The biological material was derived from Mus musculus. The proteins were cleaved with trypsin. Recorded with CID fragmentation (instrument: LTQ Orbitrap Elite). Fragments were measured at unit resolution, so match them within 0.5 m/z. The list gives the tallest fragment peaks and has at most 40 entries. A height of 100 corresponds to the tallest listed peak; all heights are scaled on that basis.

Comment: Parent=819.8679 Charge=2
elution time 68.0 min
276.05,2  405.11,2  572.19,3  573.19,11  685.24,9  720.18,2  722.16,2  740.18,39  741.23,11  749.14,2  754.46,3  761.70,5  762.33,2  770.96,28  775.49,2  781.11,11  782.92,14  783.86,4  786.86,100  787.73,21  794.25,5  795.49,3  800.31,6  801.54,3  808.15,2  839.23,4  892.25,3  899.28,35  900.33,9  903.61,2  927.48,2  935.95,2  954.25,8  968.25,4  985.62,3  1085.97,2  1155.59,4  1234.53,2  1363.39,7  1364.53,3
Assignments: y6 839.23, y7 +D 954.25, y9 +S(ph)I 1234.53, y10 +E 1363.39, b2 +KM(ox) 276.05, b3 +E 405.11, b4 +S(ph) 572.19, b5 +I 685.24, b6 +D 800.31, precursor-H3PO4^2 770.96, y10 iso1 1364.53
Plausible peptides: {"KM(ox)ES(ph)IDEYIMRK": "90%"}
Mods: oxidation on M2 and phosphorylation on S4; Formula: C66H112N17O25PS2; Monoisotopic mass: 1637.7194 Da; Precursor error: +1.1 ppm; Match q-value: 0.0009; Source protein: Nucleolar and spindle-associated protein 1 (Nusap1, Q9ERH4); Location: 204-215; Neutral mass: 1637.721 Da; Stretches of unproven order: K1-M2, E7-K12